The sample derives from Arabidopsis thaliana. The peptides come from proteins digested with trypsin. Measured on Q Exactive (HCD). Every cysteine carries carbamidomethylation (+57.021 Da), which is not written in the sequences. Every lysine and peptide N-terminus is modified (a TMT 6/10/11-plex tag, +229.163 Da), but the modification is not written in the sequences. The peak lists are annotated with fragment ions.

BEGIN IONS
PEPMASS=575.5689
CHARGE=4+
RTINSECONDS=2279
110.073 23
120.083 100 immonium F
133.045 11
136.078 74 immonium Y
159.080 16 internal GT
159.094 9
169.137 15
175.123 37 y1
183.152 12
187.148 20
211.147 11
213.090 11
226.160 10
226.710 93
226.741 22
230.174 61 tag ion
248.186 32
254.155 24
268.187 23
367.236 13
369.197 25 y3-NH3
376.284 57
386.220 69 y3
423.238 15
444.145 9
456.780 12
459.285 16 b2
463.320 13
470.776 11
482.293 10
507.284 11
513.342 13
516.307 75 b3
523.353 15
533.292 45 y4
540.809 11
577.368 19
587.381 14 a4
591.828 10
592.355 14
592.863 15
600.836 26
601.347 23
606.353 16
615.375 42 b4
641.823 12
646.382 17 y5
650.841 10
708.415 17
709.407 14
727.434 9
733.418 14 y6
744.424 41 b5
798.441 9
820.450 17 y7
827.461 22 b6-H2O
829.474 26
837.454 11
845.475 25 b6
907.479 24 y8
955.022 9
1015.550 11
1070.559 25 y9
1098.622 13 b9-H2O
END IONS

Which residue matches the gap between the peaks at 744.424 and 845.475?
The distance between the peaks is 101.051, which fits the residue mass of threonine (T), 101.048.

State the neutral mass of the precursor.
2298.246 Da = 4 × (m/z − 1.00728).

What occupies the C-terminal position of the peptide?
R = arginine.

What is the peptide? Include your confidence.
TQGVETLGTIYSSSLFPNR
How sure: 0.99

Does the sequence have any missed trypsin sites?
There are none.

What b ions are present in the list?
b2, b3, b4, b5 and b6.

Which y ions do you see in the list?
y1, y3, y4, y5, y6, y7, y8 and y9.